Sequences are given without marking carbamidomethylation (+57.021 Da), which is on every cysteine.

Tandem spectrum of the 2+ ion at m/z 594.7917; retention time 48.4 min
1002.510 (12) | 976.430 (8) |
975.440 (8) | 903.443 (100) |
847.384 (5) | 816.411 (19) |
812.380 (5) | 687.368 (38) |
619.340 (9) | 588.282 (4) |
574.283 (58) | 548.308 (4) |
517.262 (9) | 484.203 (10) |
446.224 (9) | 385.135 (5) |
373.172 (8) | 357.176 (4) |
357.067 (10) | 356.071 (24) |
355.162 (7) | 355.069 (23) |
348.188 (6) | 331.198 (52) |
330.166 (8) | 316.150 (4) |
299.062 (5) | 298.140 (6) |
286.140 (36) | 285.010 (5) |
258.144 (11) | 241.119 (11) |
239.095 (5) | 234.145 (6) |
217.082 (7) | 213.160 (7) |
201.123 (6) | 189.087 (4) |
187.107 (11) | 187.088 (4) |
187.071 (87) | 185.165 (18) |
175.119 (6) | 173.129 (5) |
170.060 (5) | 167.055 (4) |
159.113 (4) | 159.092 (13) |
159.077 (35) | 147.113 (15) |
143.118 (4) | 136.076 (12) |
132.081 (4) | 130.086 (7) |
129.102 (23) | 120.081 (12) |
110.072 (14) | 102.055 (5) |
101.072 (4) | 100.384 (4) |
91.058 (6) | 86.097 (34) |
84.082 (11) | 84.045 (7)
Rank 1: DAVSELGADPSK
Conf.: firm
Also possible: none
Molecular formula: C49H81N13O21
Explained intensity: 71%
From protein: Cytoplasmic aconitate hydratase (WBGene00108253, A0A2A6D1A6)
Observed mass: 1187.569 Da
Residues the ladder does not order: D1-A2
Marked peaks: imm E-H2O 84.05, imm K-NH3 84.08, imm L/I 86.10, imm E 102.06, y1-H2O+ 129.10, y1-NH3+ 130.09, y1+ 147.11, a2+ 159.08, internal-VS-CO 159.11, b2+ 187.07, internal-VS 187.11, internal-SE-CO 189.09, internal-SE 217.08, y2+ 234.15, a3+ 258.14, b3+ 286.14, internal-VSE-H2O 298.14, internal-VSE 316.15, internal-SEL 330.17, y3+ 331.20, b4-H2O+ 355.16, internal-LGAD 357.18, b4+ 373.17, y4+ 446.22, b5-H2O+ 484.20, y5+ 517.26, y6+ 574.28, y7+ 687.37, y8+ 816.41, y9+ 903.44, y10+ 1002.51

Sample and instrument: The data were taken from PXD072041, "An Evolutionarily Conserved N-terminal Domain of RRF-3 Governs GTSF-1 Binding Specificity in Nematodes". The study's record names Caenorhabditis briggsae and Pristionchus pacificus. Experimental condition: material: whole animals (gravid adults); genotype: wild type; treatment: IgG control (rabbit IgG); time: adult; extract: immunoprecipitation. Protein cleavage by trypsin. Peptides were fragmented with HCD and the spectra were recorded on Q Exactive Plus.